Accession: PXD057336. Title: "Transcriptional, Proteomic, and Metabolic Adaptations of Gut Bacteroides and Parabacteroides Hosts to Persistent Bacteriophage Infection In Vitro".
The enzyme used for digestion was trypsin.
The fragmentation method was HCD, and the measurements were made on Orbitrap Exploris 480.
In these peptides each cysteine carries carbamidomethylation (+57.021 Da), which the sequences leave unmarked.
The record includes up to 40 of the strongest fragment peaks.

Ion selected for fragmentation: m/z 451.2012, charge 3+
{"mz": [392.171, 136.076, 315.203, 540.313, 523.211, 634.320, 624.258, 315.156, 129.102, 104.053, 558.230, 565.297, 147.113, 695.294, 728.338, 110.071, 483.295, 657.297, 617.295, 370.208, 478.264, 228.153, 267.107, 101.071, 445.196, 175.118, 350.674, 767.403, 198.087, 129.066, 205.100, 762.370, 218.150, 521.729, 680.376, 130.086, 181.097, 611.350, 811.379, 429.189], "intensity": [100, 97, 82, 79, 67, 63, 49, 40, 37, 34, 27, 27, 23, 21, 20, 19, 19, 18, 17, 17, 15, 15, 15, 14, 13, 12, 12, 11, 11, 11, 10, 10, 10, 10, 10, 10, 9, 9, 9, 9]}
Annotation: 101.071: imm Q; 104.053: imm M; 110.071: imm H; 136.076: imm Y; 175.118: y1; 267.107: HE internal; 392.171: y3; 429.189: b3; 445.196: prec-H2O 3+; 521.729: y9-H2O 2+; 523.211: y4; 558.230: b4; 624.258: y5; 657.297: b5; 695.294: y6; 728.338: b6; 811.379: b7-H2O
Suggested sequence: YQHEVATMGCR (0.99)
Modifications: only the fixed ones | Molecular formula: C55H86N18O18S2 | Calculated mass: 1350.5809 Da | Share of listed intensity explained: 49%